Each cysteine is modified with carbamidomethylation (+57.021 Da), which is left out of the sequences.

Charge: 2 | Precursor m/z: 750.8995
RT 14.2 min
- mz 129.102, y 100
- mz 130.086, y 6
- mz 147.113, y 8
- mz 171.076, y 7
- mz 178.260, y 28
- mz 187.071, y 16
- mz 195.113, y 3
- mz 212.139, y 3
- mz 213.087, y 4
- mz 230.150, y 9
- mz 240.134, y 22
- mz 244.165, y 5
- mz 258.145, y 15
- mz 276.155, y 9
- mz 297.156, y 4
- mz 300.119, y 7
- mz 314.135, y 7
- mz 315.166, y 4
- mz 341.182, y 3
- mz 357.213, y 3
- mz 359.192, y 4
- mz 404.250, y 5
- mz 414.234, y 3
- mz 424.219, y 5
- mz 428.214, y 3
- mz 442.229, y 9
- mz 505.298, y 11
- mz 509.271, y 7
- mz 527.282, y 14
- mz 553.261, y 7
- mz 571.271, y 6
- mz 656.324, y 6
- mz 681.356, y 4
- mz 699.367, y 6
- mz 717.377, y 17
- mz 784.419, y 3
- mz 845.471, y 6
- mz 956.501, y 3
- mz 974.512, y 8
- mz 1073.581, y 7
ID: [Acetyl]-AGEKVEKPDTKEK (prob. 99%)
Calculated monoisotopic mass: 1499.7831 Da | Intensity explained: 73% | Bonds covered: 10 of 12 | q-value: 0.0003 | Taxon: Homo sapiens | Observed mass: 1499.784 Da | Order not shown by the fragments: A1-G2, P8-D9
What each peak is:
129.102 → y1-H2O
130.086 → y1-NH3
147.113 → y1
171.076 → b2
258.145 → y2-H2O
276.155 → y2
297.156 → int. GEK-H2O
300.119 → b3
314.135 → int. PDT
315.166 → int. GEK
341.182 → int. KPD
357.213 → int. EKV
359.192 → y6 2+
404.250 → y3
414.234 → y7-H2O 2+
428.214 → b4
442.229 → int. KPDT
505.298 → y4
509.271 → b5-H2O
527.282 → b5
571.271 → int. PDTKE
656.324 → b6
699.367 → y6-H2O
717.377 → y6
784.419 → b7
845.471 → y7
956.501 → y8-H2O
974.512 → y8
1073.581 → y9

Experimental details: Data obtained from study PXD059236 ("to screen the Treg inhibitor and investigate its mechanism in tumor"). Derived from Homo sapiens. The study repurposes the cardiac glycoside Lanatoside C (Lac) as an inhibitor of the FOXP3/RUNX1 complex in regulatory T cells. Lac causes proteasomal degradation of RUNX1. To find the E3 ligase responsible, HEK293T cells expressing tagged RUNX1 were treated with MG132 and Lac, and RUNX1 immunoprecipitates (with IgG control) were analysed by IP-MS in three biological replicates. Experimental condition: strain: HEK293T expressing RUNX1-Clu-Myc; genotype: overexpression of RUNX1-Clu-Myc; treatment: MG132 then Lanatoside C; dose: MG132 5 µM; time: MG132 1 h, then Lanatoside C 6 h. Protein cleavage by trypsin. Fragmentation by HCD; spectra measured on Orbitrap Fusion Lumos.